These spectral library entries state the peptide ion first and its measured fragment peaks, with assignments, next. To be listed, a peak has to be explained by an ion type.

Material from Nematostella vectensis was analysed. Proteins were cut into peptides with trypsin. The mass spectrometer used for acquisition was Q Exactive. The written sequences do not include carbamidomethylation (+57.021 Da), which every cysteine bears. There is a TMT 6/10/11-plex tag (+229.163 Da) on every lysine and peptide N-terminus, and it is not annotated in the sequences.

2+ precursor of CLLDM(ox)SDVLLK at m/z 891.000
230.169(999) (whole tag)
362.204(93) (a(1))
376.274(579) (y(1))
475.288(55) (a(2))
489.358(245) (y(2))
503.283(206) (b(2))
588.372(38) (a(3))
602.441(137) (y(3))
616.366(157) (b(3))
701.509(209) (y(4))
703.397(95) (a(4))
731.393(406) (b(4))
814.428(45) (b(5)-CH4SO)
816.537(74) (y(5))
903.565(83) (y(6))
986.604(188) (y(7)-CH4SO)
1016.487(201) (b(7)-CH4SO)
1080.484(43) (b(7))
1101.631(103) (y(8)-CH4SO)
1115.554(115) (b(8)-CH4SO)
1179.552(40) (b(8))
1214.718(93) (y(9)-CH4SO)
1228.639(128) (b(9)-CH4SO)
1327.796(49) (y(10)-CH4SO)
1341.725(69) (b(10)-CH4SO)
Estimated confidence: secure

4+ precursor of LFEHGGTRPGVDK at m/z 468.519
102.055(92) (E immonium)
110.071(999) (H immonium)
112.087(21) (R-NH3 immonium)
120.081(86) (F immonium)
155.081(16) (int PG)
195.087(22) (int HG)
230.169(165) (whole tag)
249.097(14) (int EH-H2O)
267.108(13) (int EH)
315.258(51) (a(1))
343.253(172) (b(1))
369.175(10) (int PGVD)
372.198(48) (int GGTR)
490.321(190) (b(2))
491.297(69) (y(2))
590.368(17) (y(3))
591.368(113) (a(3))
619.363(331) (b(3))
647.390(24) (y(4))
728.426(23) (a(4))
744.443(121) (y(5))
756.421(82) (b(4))
813.442(20) (b(5))
870.465(13) (b(6))
883.519(11) (y(6)-NH3)
1001.592(12) (y(7))
1058.612(107) (y(8))
1097.621(11) (y(9)-H2O)
1110.586(47) (b(8)-NH3)
1115.633(636) (y(9))
1252.691(199) (y(10))
1264.659(13) (b(10)-NH3)
1363.723(16) (b(11)-NH3)
1381.735(17) (y(11))
1495.779(25) (b(12))
1528.800(12) (y(12))
Estimated confidence: secure

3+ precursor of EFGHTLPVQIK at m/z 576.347
101.071(77) (Q immonium)
110.071(510) (H immonium)
120.081(25) (F immonium)
169.133(530) (int PV-CO)
183.149(19) (int LP-CO)
195.087(18) (int GH)
197.128(283) (int PV)
211.143(15) (int LP)
228.133(46) (int VQ)
230.169(332) (whole tag)
309.212(18) (y(3)++)
325.186(202) (int PVQ)
331.216(28) (a(1))
359.211(92) (b(1))
376.274(586) (y(1))
438.270(20) (int LPVQ)
478.283(17) (a(2))
489.358(434) (y(2))
563.300(431) (b(3))
599.405(146) (y(3)-H2O)
600.389(174) (y(3)-NH3)
617.416(530) (y(3))
672.364(588) (a(4))
700.359(738) (b(4))
716.484(211) (y(4))
773.412(196) (a(5))
783.396(999) (b(5)-H2O)
796.511(36) (y(5)-NH3)
801.406(641) (b(5))
813.536(594) (y(5))
886.495(89) (a(6))
896.480(110) (b(6)-H2O)
914.490(129) (b(6))
926.623(28) (y(6))
1011.551(101) (b(7))
Estimated confidence: secure